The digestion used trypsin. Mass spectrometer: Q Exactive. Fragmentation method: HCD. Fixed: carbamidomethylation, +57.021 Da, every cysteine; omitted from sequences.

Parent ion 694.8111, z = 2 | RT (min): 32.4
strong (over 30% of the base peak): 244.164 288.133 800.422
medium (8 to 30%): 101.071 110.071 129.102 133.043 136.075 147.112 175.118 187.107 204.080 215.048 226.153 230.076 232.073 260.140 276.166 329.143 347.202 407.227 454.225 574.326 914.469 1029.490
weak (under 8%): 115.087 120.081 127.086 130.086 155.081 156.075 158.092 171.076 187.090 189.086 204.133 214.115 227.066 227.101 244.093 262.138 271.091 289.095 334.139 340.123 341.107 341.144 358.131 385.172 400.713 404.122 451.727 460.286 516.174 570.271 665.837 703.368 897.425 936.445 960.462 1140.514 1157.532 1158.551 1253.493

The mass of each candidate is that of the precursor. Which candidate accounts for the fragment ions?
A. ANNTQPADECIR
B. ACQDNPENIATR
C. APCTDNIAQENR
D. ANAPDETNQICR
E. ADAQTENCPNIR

ACQDNPENIATR, listed as B. How many b and y ions match? 1 for A, 12 for B, 1 for C, 1 for D and 1 for E.

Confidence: 0.99
Matched peaks:
101.071,imm Q
133.043,imm C(cam)
158.092,y1-NH3
175.118,y1
204.080,a2
232.073,b2
276.166,y2
341.144,NPE internal
347.202,y3
358.131,QDN internal
400.713,y7(2+)
404.122,CQD internal
454.225,PENI internal
460.286,y4
570.271,y10-H2O(2+)
574.326,y5
703.368,y6
800.422,y7
897.425,y8-NH3
914.469,y8
1029.490,y9
1140.514,y10-NH3
1157.532,y10